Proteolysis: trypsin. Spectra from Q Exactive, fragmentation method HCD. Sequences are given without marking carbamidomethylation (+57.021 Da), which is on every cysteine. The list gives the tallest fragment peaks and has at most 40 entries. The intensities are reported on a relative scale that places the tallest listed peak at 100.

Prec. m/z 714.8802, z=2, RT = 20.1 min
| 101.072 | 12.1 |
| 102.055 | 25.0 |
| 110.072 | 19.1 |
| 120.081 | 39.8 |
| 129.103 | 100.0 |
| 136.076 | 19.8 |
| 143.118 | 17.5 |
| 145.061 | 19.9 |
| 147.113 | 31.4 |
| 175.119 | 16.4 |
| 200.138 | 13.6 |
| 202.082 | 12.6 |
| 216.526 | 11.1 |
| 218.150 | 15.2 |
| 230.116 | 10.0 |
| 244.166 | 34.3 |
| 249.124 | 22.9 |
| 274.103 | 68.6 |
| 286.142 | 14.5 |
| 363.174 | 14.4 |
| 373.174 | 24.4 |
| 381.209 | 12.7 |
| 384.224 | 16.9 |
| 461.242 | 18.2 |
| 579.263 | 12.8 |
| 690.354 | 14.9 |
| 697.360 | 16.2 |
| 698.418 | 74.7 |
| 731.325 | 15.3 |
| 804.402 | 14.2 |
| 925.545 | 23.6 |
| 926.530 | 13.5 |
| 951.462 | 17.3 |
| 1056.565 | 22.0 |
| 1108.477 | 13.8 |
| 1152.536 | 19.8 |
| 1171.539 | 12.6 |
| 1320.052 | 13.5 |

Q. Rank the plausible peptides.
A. SGEVMNIPASKAPK (confidence 0.99)

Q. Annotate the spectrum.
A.
  102.055 imm. E
  129.103 y1-H2O
  145.061 b2
  147.113 y1
  244.166 y2
  274.103 b3
  286.142 int(GEV)
  373.174 b4
  384.224 int(PASK)
  698.418 y7
  925.545 y9

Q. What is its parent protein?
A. DNA-binding protein HU (hup, B0MEU3, Anaerostipes caccae), residues 65 to 78.

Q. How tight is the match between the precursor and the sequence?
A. Calc. m/z 714.8794, error +1.1 ppm.

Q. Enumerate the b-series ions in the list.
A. b2, b3 and b4.